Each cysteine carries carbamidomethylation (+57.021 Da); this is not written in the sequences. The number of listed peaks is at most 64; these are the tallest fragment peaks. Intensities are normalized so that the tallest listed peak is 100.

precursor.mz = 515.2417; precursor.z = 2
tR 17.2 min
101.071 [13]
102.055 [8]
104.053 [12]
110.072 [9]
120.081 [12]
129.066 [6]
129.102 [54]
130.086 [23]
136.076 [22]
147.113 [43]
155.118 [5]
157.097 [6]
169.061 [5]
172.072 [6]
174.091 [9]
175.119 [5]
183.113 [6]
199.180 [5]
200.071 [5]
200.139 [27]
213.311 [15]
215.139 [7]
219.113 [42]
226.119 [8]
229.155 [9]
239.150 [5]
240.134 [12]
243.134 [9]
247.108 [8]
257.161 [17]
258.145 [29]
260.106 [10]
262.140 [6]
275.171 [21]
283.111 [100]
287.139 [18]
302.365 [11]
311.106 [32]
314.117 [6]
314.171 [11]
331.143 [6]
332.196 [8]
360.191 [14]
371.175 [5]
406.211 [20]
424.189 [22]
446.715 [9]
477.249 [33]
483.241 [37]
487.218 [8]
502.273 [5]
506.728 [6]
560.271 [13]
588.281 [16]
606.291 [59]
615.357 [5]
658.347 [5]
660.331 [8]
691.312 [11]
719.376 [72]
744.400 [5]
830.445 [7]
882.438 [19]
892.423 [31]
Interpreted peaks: 147.113: y1, 275.171: y2, 406.211: y3, 477.249: y4, 606.291: y5, 719.376: y6, 360.191: y6++, 882.438: y7, 311.106: b2, 424.189: b3, 129.102: y1-H2O, 130.086: y1-NH3, 257.161: y2-H2O, 258.145: y2-NH3, 588.281: y5-H2O, 247.108: b2-CH4SO, 560.271: b5-CH4SO, 691.312: b6-CH4SO, 283.111: a2, 483.241: p-CH4SO++, 506.728: p-NH3++, 215.139: int. LE-CO, 243.134: int. LE, 260.106: int. MQ, 314.171: int. LEA, 331.143: int. AMQ, 101.071: imm Q, 102.055: imm E, 104.053: imm M, 136.076: imm Y
Top candidate: M(ox)YLEAMQK
Confidence: 99%
Error: +1.7 ppm
Matched intensity: 69%
Bond coverage: 7 of 7
Protein's organism: Legionella pneumophila
Measured neutral mass: 1028.469 Da
Order taken from the database: none

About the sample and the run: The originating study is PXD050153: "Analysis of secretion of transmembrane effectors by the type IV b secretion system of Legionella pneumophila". Sample species: Legionella pneumophila. The digest was prepared with trypsin. The fragmentation method was HCD, and the measurements were made on Q Exactive.